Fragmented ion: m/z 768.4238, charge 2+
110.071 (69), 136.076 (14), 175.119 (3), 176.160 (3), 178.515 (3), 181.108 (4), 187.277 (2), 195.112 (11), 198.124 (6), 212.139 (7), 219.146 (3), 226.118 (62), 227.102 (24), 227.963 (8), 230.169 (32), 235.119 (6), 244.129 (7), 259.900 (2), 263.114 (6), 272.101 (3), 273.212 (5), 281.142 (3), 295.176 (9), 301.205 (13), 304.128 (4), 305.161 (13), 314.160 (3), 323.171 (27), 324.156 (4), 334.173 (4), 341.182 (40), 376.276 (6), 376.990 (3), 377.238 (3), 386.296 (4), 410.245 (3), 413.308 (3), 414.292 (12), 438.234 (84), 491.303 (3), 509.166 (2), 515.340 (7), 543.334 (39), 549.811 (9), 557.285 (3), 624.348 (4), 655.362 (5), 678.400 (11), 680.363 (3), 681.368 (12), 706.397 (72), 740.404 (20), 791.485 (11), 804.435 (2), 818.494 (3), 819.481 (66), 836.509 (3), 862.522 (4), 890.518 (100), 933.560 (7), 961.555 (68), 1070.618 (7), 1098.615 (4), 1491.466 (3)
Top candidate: (tmt)-ALEYIAAHPPQP, probability 99%
Theoretical neutral mass: 1534.8347 Da | Mass error: -1.1 ppm | Intensity explained: 83% | Bond coverage: 10 of 11 | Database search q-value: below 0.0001 | Protein match: Cuticular protein 78Cc (Cpr78Cc, Q9VP53) | Protein positions: 108-119 | Protein's organism: Drosophila melanogaster
Assignments:
  110.07 imm. H
  136.08 imm. Y
  195.11 int(PP)
  226.12 y2-H2O
  227.10 y2-NH3
  230.17 whole tag
  235.12 int(HP)
  244.13 y2
  273.21 a1
  301.21 b1
  323.17 y3-H2O
  324.16 y3-NH3
  341.18 y3
  386.30 a2
  414.29 b2
  438.23 y4
  515.34 a3
  543.33 b3
  549.81 b8++
  678.40 a4
  706.40 b4
  791.49 a5
  819.48 b5
  862.52 a6
  890.52 b6
  933.56 a7
  961.56 b7
  1070.62 a8
  1098.62 b8

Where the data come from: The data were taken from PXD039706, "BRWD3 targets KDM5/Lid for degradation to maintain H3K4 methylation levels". The sample was sourced from Drosophila melanogaster. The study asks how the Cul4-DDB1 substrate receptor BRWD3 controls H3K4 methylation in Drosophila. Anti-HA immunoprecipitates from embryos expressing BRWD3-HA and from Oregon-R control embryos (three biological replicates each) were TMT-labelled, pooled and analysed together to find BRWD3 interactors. Experimental condition: material: embryos; time: 18-24 h after egg laying; extract: anti-HA immunoprecipitation; mixed conditions: BRWD3-HA IP and Oregon-R control IP, 3 replicates each. Protease for the digest: trypsin. Instrument: Orbitrap Fusion (fragmentation by HCD).